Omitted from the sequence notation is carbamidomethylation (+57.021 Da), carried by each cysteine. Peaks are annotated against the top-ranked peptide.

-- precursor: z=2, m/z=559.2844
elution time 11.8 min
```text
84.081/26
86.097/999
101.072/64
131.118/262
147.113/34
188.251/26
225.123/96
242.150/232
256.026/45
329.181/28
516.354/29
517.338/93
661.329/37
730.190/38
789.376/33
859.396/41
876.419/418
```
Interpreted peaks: [(147.113, "y1"), (661.329, "y5"), (789.376, "y6"), (876.419, "y7"), (242.150, "b2"), (329.181, "b3"), (859.396, "y7-NH3"), (225.123, "b2-NH3"), (84.081, "imm(K-NH3)"), (86.097, "imm(L/I)"), (101.072, "imm(Q)")]
Putative peptide: IQSQNDREK
Conf.: confident
Theoretical neutral mass: 1116.5523 Da
Explained intensity: 80%
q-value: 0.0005
Protein's organism: Homo sapiens
Order not shown by the fragments: I1-Q2, N5-E8

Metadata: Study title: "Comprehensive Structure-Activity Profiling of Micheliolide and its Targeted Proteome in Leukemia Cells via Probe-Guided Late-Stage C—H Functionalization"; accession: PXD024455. The sample comes from Homo sapiens. Conditions of this sample: strain: M9-ENL1; material: cell lysate; extract: neutravidin pull-down with biotinylated micheliolide probe. Digestion of the proteins employed trypsin. For these measurements the instrument was Q Exactive Plus and fragmentation was done by HCD.